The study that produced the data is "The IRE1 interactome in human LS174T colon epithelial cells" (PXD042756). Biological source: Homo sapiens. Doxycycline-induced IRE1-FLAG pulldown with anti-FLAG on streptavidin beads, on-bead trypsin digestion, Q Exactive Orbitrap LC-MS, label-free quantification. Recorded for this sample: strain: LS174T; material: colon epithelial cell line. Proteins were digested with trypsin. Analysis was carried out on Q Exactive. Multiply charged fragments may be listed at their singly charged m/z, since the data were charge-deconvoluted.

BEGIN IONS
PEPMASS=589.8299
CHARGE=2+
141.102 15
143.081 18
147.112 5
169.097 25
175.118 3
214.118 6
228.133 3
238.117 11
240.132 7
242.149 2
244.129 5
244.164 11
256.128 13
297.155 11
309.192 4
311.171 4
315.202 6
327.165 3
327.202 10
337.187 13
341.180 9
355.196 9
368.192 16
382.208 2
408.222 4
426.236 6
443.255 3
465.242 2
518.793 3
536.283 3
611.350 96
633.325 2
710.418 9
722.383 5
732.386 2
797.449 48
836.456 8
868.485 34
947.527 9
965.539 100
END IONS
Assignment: AAAPASVPAQAPK (confidence 99%)
Mods: none
Theoretical neutral mass: 1177.6455 Da
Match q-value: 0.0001
Protein match: Large ribosomal subunit protein eL29 (RPL29, P47914)
Position in protein: 137-149
Peptide ends: one end was not made by the enzyme
Residues whose order the peaks leave open: P8-Q10
Fragment ions:
147.11	y(1)+
244.16	y(2)+
315.20	y(3)+
611.35	y(6)+
710.42	y(7)+
797.45	y(8)+
868.49	y(9)+
965.54	y(10)+
518.79	y(11)++
143.08	b(2)+
214.12	b(3)+
311.17	b(4)+
382.21	b(5)+
426.24	y(4)-NH3+
947.53	y(10)-H2O+
141.10	int(AP-CO)
169.10	int(AP)
238.12	int(PAS-H2O)
240.13	int(AAP)
256.13	int(PAS)
297.16	int(PAQ)
327.17	int(APAS)
355.20	int(PASV)
368.19	int(PAQA)
465.24	int(PAQAP)